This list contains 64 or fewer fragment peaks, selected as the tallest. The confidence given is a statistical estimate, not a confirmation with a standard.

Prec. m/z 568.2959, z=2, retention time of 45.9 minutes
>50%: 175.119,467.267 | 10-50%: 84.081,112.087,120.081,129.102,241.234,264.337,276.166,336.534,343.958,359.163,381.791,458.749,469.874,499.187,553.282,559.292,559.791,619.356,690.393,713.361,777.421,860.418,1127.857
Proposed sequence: SDRSAPVFTR
Conf.: 99%
Chemical formula: C48H78N16O16 | Precursor mass error: -0.8 ppm | Explained intensity: 73% | Bond coverage: 7 of 9 | Neutral mass: 1134.577 Da
Matched peaks: 467.267 y8++ | 175.119 y1 | 777.421 y7 | 619.356 y5 | 860.418 b8 | 559.791 parent-NH3++ | 120.081 imm(F) | 559.292 parent-H2O++ | 690.393 y6 | 713.361 b7 | 359.163 b3 | 458.749 y8-NH3++ | 112.087 imm(R-NH3) | 276.166 y2

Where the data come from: The study's record names Homo sapiens and Mus musculus. The proteins had been digested by trypsin. Acquisition instrument: Q Exactive.